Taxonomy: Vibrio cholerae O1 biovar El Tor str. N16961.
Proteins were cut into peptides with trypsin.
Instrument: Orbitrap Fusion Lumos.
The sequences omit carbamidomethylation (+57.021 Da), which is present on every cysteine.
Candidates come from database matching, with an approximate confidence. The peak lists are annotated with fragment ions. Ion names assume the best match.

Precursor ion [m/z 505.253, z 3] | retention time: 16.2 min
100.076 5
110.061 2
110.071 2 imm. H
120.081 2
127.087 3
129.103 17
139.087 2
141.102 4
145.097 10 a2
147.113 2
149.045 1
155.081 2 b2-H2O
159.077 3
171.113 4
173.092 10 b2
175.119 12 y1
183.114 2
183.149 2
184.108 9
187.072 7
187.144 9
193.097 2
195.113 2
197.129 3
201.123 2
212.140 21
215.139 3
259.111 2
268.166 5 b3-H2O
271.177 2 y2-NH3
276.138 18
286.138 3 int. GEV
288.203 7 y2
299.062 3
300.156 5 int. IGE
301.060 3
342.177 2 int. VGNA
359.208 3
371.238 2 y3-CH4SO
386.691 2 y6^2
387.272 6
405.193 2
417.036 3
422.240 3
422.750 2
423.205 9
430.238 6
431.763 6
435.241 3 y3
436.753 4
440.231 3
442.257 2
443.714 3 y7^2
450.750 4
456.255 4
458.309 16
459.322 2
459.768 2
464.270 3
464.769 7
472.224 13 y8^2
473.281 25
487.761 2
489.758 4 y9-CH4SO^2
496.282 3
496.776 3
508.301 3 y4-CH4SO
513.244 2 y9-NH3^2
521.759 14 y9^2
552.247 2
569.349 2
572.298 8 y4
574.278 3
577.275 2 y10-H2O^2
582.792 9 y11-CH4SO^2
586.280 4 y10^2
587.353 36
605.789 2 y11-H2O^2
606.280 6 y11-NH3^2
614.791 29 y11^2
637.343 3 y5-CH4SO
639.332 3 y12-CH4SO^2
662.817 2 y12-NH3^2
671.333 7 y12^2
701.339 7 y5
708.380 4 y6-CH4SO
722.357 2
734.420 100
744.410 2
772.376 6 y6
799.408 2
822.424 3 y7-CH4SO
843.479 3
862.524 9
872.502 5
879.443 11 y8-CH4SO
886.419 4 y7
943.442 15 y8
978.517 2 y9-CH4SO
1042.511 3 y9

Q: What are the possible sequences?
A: ATIGEVGNAEHM[+15.9949]LR
Assignment confidence: confident
Other contenders: none
Probably co-isolated: M[+15.9949]KFEAVLR, 2+, precursor 505.28. Ions: 276.138 [b2], 387.272 [y3], 423.205 [b3], 458.309 [y4], 552.247 [b4], 587.353 [y5], 722.357 [b6], 734.420 [y6]